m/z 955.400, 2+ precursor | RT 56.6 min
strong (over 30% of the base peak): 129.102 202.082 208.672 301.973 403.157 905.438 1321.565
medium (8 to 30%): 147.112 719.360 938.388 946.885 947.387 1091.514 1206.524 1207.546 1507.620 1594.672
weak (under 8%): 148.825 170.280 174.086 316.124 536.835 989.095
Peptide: NSNSWDDWGEENNSKK 0.99
Mods: none
Observed mass: 1908.785 Da
What each peak is:
147.112,y1
719.360,y6
905.438,y8
1091.514,y9
1206.524,y10
1321.565,y11
1507.620,y12
1594.672,y13
202.082,b2
316.124,b3
403.157,b4
129.102,y1-H2O
174.086,a2
946.885,p-NH3(2+)
947.387,p-NH3(2+) M+1

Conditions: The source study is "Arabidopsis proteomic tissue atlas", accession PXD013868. Sample species: Arabidopsis thaliana. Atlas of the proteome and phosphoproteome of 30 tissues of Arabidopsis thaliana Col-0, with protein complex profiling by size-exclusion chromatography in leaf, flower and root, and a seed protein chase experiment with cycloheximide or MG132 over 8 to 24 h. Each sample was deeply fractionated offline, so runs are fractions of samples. Experimental condition: strain: Columbia-0; genotype: wild type. The enzyme used for digestion was trypsin. Instrument: Q Exactive HF; fragmentation: HCD.